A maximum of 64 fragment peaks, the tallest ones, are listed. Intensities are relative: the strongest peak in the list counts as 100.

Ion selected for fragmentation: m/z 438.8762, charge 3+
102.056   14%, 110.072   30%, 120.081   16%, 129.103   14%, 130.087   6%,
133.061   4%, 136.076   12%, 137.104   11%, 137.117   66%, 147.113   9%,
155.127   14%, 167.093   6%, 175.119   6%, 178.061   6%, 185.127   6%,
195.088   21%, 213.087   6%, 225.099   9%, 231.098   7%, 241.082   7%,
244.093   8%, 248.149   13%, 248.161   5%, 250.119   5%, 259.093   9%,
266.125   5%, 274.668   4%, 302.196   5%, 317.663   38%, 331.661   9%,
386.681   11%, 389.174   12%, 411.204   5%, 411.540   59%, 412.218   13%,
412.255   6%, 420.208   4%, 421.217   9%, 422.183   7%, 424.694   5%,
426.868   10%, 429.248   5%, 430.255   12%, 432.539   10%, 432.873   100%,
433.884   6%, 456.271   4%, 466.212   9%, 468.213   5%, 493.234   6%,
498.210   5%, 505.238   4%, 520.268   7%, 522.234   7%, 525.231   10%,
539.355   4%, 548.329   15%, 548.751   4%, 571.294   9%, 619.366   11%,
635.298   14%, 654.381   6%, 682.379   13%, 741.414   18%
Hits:
1) EK(+8)NYHDAM(ox)FK(+8) (0.99)
Chemical formula: C45[13C]12H83N11[15N]4O18S | Mass error: +1.7 ppm | Explained intensity: 46% | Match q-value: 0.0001 | Protein's organism: Drosophila melanogaster | Observed mass: 1313.607 Da | Order not shown by the fragments: E1-K2, A7-M8
Fragment annotation:
102.056 a1
110.072 imm. H
120.081 imm. F
136.076 imm. Y
137.117 y1-H2O
155.127 y1
248.149 b2-H2O
302.196 y2
331.661 b5-H2O++
386.681 y6++
389.174 b6-H2O++
424.694 b7-H2O++
432.873 precursor-H2O+++
456.271 y4-CH4SO
468.213 y7++
493.234 y8-CH4SO++
498.210 b8-H2O++
520.268 y4
525.231 y8++
571.294 y5-CH4SO
635.298 y5

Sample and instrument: Taxon: Drosophila melanogaster. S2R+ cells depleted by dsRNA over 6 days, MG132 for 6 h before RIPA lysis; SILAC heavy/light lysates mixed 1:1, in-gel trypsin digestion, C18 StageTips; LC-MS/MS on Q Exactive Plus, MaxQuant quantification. Recorded for this sample: strain: S2R+; material: cells; silac mix: Hakai knockdown (heavy) vs lacZ control knockdown (light), forward. Peptides were produced with trypsin as the protease. Tandem mass spectra were obtained on Q Exactive Plus by means of HCD fragmentation.